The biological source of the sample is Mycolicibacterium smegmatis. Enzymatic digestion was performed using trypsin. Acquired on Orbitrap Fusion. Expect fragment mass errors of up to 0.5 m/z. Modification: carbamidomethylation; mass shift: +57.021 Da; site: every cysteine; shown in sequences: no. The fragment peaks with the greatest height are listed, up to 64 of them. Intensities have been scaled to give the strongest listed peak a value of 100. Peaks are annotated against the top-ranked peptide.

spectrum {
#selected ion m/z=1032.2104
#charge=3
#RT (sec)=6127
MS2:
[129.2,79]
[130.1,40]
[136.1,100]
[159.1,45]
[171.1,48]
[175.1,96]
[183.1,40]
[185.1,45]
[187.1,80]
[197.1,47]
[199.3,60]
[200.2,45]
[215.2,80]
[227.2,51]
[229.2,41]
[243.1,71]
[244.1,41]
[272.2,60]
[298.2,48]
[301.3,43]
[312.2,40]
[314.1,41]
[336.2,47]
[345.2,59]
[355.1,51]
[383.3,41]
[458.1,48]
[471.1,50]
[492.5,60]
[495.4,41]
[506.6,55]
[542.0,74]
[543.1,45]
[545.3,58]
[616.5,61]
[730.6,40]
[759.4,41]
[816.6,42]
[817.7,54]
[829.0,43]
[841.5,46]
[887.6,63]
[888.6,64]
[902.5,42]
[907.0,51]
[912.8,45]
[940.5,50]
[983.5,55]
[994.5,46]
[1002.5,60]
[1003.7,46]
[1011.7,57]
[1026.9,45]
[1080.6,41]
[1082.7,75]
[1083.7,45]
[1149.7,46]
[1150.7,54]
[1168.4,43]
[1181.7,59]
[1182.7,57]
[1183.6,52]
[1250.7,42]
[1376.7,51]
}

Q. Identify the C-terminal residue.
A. Arginine [R].

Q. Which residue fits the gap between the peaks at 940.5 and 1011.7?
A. A difference of 71.2 is observed; it matches alanine (A), residue mass 71.0.

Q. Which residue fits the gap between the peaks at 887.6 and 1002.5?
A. Between the peaks lies a gap of 114.9, matching aspartate (D), for which the residue mass is 115.0.

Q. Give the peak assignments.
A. 175.1 (y1 +R), 345.2 (y3 +AV), 545.3 (y5 +SL), 616.5 (y6 +A), 816.6 (y8 +SL), 887.6 (y9 +A), 1002.5 (y10 +D), 1149.7 (y11 +F), 1250.7 (y12 +T), 841.5 (b9), 940.5 (b10 +V), 1011.7 (b11 +A), 542.0 (b12++ +A), 1181.7 (b13 +V), 730.6 (b15++ +YD), 136.1 (imm Y), 1003.7 (y10 isotope)

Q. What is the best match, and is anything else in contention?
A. VRELTGGAGVAAVYDGVGATTFDASLASLAVR
Posterior probability: 99%

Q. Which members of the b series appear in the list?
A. b9, b10, b11, b12, b13 and b15.

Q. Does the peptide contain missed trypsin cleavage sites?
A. Yes; the enzyme missed 1, after R2.

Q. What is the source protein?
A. Quinone oxidoreductase (MSMEG_3106, A0QWY3), residues 218 to 249; number of other genes with the same peptide: 1.

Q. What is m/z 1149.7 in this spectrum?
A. Peak m/z 1149.7 -> y11: the last 11 residues (FDASLASLAVR), charge 1+.